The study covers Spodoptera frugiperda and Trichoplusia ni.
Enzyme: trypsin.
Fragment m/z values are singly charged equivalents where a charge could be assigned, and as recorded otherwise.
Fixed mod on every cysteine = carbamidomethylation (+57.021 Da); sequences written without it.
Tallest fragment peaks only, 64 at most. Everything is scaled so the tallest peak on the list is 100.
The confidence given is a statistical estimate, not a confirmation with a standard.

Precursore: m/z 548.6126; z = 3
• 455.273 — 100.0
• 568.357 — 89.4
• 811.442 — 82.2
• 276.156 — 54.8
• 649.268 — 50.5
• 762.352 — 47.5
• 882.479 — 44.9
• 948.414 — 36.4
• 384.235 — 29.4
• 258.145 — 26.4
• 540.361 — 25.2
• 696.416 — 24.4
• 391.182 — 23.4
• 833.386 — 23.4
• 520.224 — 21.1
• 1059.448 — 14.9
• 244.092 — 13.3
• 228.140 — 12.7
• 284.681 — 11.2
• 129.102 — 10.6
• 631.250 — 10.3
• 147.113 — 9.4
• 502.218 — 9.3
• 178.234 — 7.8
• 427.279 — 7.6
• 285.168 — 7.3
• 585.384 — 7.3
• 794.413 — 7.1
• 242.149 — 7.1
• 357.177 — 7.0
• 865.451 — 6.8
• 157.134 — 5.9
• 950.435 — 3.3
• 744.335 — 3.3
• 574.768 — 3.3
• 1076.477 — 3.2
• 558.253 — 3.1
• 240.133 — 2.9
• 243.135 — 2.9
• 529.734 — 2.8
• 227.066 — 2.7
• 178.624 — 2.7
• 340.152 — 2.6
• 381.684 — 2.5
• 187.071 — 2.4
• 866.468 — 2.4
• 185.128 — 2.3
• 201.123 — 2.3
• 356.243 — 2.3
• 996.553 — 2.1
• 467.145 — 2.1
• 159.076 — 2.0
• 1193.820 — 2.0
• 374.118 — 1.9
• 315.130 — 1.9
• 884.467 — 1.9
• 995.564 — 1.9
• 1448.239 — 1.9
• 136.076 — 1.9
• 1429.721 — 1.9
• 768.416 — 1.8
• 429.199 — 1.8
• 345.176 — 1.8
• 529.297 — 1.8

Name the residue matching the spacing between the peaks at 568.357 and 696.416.
The gap amounts to 128.059; the matching residue is glutamine (Q) at residue mass 128.059.

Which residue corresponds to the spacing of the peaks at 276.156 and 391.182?
The difference is 115.026, which corresponds to asparagine (N) with deamidation, residue mass 115.027.

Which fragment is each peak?
y1 +K = 147.113, y2 +E = 276.156, y3 +N(deam) = 391.182, y4 +E = 520.224, y5 +E = 649.268, y6 +L = 762.352, y6++ = 381.684, y7 +A = 833.386, y8 +D = 948.414, y9 +Q = 1076.477, b2 +RQ = 285.168, b3 +V = 384.235, b4 +A = 455.273, b4++ = 228.140, b5 +L = 568.357, b5++ = 284.681, b6 +Q = 696.416, b7 +D = 811.442, b8 +A = 882.479, b9 +L = 995.564, y1-H2O = 129.102, y2-H2O = 258.145, y4-H2O = 502.218, y6-H2O = 744.335, y9-NH3 = 1059.448, y9-H2O++ = 529.734, b7-NH3 = 794.413, b8-NH3 = 865.451, a3 = 356.243, a4 = 427.279, a5 = 540.361, internal-AL-CO = 157.134, internal-DA-CO = 159.076, internal-AL = 185.128, internal-DA = 187.071, internal-LQ = 242.149, internal-LE = 243.135, internal-QD = 244.092, internal-QDA = 315.130, internal-LQD = 357.177, internal-EEN(deam) = 374.118, internal-DALE = 429.199

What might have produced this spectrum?
RQVALQDALEEN(deam)EK
Chance of being right: 0.99

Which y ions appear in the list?
y1, y2, y3, y4, y5, y6, y7, y8 and y9.

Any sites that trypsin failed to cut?
1, located after R1.